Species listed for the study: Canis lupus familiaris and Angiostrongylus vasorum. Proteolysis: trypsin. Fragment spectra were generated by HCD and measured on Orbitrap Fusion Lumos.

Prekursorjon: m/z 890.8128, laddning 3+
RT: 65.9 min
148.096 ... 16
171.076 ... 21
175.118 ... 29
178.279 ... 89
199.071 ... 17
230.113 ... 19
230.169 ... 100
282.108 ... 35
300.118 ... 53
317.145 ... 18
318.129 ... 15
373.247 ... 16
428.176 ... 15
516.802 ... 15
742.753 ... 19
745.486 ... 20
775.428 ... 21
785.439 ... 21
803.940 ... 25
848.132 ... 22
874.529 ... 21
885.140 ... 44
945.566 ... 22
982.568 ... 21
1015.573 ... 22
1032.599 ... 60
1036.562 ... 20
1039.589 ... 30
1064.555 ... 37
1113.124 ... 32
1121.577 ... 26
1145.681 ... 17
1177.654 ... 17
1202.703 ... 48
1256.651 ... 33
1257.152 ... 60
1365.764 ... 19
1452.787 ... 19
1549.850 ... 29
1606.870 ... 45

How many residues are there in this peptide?
20 residues in total.

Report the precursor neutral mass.
In daltons, 2669.417, from (m/z − 1.00728) × 3.

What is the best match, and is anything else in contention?
[Acetyl]-SSTQFNK[TMT6plex]GPSYGLSAEVK[TMT6plex]NR
Estimated confidence: firm

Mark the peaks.
175.12: y1; 745.49: y4; 373.25: y4²⁺; 874.53: y5; 945.57: y6; 1032.60: y7; 516.80: y7²⁺; 1145.68: y8; 1202.70: y9; 1365.76: y10; 1452.79: y11; 1549.85: y12; 775.43: y12²⁺; 1606.87: y13; 803.94: y13²⁺; 982.57: y14²⁺; 1039.59: y15²⁺; 1113.12: y16²⁺; 318.13: b3; 1064.56: b7; 1121.58: b8; 1015.57: y7-NH3; 199.07: b2-H2O; 300.12: b3-H2O; 428.18: b4-H2O; 1036.56: a7; 885.14: precursor-NH3³⁺; 230.11: TQ internal; 317.15: STQ internal; 230.17: tag ion

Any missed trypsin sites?
It contains 2, located after K7 and K18.

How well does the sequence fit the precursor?
The calculated value is m/z 890.8132, and the resulting error is -0.5 ppm.

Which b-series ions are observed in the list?
b3, b7 and b8.

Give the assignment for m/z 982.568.
m/z 982.568 is due to y14²⁺, that is, the last 14 residues (KGPSYGLSAEVKNR), charge 2+.